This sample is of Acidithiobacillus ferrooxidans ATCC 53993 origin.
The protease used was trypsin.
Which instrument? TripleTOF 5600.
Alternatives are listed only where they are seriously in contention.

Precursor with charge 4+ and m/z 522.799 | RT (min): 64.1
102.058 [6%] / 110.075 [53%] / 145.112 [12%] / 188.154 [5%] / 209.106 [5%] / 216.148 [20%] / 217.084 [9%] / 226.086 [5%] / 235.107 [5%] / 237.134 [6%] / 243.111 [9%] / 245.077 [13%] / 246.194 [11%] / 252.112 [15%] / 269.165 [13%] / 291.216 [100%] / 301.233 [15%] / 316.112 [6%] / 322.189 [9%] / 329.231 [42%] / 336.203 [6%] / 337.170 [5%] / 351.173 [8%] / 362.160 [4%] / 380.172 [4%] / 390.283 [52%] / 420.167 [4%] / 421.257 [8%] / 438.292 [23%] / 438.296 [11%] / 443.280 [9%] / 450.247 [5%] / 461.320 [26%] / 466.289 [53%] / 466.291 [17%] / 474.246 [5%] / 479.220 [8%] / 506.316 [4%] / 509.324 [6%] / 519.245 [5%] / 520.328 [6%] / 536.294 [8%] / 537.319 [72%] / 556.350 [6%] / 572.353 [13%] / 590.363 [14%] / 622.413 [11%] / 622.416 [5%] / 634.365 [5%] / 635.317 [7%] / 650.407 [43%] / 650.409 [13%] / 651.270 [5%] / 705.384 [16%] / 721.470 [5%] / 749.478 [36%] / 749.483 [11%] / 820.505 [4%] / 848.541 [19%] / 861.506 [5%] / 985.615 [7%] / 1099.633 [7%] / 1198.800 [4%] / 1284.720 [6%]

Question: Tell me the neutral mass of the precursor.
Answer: Multiplying (m/z − 1.00728) by 4 gives a neutral mass of 2087.167 Da.

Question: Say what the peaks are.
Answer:
| m/z | ion |
|---|---|
| 291.216 | y1+ |
| 537.319 | b4+ |
| 466.289 | b3+ |
| 390.283 | y2+ |
| 329.231 | b2+ |
| 749.478 | b6+ |
| 461.320 | y3+ |
| 216.148 | b1+ |
| 848.541 | b7+ |
| 705.384 | y5+ |
| 301.233 | a2+ |
| 590.363 | y4+ |
| 245.077 | int. DE |
| 572.353 | y4-H2O+ |
| 269.165 | b4++ |
| 650.409 | b5+ |
| 438.296 | a3+ |
| 322.189 | int. IHA |
| 421.257 | int. HAIV |
| 1099.633 | b9+ |
| 985.615 | b8+ |
| 316.112 | int. DEA |
| 336.203 | int. VVH |
| 237.134 | int. VH |
| 1284.720 | b11+ |
| 634.365 | b11-NH3++ |
| 450.247 | int. VVHN |
| 188.154 | a1+ |
| 622.416 | a5+ |

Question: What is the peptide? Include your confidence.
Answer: (+144.10)-AIHAIVVHNQGVDEAVK(+144.10) (high, 99%)

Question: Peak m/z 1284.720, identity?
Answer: That peak, m/z 1284.720, is b11+: the first 11 residues (AIHAIVVHNQG), charge 1+.

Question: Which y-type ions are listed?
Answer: y1, y2, y3, y4 and y5.

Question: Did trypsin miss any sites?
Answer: No, none.